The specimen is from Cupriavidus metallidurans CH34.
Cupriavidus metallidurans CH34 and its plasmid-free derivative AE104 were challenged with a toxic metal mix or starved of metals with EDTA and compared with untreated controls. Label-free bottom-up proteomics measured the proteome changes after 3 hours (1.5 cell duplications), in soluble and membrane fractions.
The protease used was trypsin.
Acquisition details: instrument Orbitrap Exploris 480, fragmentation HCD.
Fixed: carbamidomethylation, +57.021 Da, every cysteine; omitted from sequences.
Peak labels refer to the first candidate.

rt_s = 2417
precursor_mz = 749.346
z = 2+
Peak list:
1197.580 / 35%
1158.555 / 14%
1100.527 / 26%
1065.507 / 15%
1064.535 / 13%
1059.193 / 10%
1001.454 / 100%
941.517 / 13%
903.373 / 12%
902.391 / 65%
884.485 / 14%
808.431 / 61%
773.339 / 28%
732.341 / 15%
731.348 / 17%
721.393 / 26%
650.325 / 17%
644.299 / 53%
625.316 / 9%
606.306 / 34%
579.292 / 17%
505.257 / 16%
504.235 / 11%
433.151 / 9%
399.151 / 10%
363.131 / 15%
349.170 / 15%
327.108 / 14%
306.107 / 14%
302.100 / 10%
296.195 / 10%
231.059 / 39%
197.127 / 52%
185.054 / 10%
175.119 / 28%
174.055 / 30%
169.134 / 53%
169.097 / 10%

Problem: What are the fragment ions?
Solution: 1001.454 = y(8)+ | 902.391 = y(7)+ | 644.299 = y(5)+ | 1197.580 = y(10)+ | 773.339 = y(6)+ | 175.119 = y(1)+ | 1100.527 = y(9)+ | 296.195 = internal PVV

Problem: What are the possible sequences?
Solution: NDAPVVEEPQEDR (99%)

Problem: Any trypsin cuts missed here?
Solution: No.

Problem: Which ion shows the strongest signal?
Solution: m/z 1001.454: y(8)+, the last 8 residues (VEEPQEDR), charge 1+.

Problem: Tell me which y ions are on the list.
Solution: y1, y5, y6, y7, y8, y9 and y10.

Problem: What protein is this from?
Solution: Small ribosomal subunit protein uS3 (rpsC, Q1LI43), residues 211 to 223.